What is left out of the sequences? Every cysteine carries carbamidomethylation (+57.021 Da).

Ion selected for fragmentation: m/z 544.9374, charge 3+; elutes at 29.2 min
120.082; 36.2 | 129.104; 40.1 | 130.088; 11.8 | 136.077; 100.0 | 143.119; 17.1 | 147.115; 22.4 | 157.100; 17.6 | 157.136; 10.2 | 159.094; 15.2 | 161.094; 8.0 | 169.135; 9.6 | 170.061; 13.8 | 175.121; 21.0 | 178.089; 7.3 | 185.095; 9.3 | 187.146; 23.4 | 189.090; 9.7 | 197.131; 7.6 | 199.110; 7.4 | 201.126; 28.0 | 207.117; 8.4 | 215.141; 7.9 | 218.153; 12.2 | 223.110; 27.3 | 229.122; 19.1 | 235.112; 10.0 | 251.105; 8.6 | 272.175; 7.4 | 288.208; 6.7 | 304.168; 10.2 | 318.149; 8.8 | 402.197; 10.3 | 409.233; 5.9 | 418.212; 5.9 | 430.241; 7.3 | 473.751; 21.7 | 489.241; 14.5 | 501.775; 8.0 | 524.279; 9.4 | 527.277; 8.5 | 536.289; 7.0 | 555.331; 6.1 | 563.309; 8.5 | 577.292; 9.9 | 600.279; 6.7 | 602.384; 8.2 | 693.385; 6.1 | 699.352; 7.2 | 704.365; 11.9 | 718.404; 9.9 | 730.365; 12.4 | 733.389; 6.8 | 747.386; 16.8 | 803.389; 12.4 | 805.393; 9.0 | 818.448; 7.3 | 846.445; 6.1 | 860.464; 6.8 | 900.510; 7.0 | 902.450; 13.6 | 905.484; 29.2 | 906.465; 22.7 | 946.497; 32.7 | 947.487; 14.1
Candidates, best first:
1) YSTSFTPMYHAVTK | moderate
Neutral mass: 1631.790 Da
Matched peaks:
147.115	y1
555.331	y5
718.404	y6
946.497	y8
473.751	y8 2+
524.279	y9 2+
251.105	b2
129.104	y1-H2O
130.088	y1-NH3
201.126	y4-NH3 2+
223.110	a2
120.082	Imm-F
136.077	Imm-Y

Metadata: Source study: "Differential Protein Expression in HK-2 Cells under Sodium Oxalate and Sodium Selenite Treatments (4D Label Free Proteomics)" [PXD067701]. The biological material was derived from Homo sapiens. Sample details: strain: HK-2; material: cells. The protein sample was treated with trypsin for digestion. For these measurements the instrument was Q Exactive and fragmentation was done by HCD.